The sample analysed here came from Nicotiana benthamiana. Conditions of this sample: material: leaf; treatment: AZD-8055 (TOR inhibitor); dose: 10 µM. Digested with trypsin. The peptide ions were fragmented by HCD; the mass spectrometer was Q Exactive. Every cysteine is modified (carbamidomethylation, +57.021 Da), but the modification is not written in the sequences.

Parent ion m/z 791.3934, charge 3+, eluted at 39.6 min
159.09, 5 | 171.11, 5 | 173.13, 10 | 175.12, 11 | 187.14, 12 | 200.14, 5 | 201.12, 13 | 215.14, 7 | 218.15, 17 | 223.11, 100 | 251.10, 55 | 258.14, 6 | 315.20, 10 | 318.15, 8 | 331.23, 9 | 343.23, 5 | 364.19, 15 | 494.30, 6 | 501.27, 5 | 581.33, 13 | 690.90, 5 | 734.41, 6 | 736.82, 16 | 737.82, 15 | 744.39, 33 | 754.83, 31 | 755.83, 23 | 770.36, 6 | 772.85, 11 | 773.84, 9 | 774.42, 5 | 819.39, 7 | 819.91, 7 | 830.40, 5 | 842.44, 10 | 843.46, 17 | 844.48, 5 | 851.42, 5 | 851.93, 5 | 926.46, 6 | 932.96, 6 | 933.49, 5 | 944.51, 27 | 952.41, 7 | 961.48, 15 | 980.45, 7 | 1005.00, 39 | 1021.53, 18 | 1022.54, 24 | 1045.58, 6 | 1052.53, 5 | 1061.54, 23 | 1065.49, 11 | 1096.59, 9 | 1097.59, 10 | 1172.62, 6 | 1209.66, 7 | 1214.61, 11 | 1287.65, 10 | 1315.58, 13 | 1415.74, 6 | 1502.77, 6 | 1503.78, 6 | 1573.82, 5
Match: SYISGYQASKDDITVYSYLAK
Assignment confidence: 99%
Theoretical neutral mass: 2371.1584 Da
Intensity explained: 59%
Cleavages seen: 17 of 20
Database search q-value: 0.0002
Precursor neutral mass: 2371.158 Da
Stretches of unproven order: S1-Y2, Y6-Q7, A20-K21
Annotated peaks: y2 218.15 | y3 331.23 | y4 494.30 | y5 581.33 | y6 744.39 | y7 843.46 | y8 944.51 | y10 1172.62 | y11 1287.65 | y12 1415.74 | y13 1502.77 | y14 1573.82 | y16++ 932.96 | y17++ 961.48 | y18++ 1005.00 | y19++ 1061.54 | b2 251.10 | b3 364.19 | b12 1315.58 | y2-H2O 200.14 | y2-NH3 201.12 | y15-H2O++ 842.44 | y19-H2O++ 1052.53 | a2 223.11 | int. IT-CO 187.14 | int. IT 215.14 | int. ISG 258.14 | y13 isotope 1503.78